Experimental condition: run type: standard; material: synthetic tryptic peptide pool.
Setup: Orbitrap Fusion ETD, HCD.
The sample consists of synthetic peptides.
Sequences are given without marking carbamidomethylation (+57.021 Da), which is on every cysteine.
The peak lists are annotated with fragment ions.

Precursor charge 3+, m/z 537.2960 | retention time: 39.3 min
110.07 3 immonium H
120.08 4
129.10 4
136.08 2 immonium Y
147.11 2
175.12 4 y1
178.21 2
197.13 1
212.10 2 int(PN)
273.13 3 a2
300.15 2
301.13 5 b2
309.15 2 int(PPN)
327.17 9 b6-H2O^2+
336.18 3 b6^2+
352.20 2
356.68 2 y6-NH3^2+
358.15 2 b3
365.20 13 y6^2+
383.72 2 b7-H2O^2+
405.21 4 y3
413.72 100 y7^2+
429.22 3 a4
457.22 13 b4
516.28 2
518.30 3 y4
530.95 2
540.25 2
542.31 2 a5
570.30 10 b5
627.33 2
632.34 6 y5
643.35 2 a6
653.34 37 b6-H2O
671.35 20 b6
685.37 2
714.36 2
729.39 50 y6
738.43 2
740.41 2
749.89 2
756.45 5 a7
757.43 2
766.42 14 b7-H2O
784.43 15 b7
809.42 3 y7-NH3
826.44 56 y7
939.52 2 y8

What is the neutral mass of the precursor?
It comes to 1608.866 Da, via (m/z − 1.00728) × 3.

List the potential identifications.
HYGVITLPPNLTER
Probability correct: 99%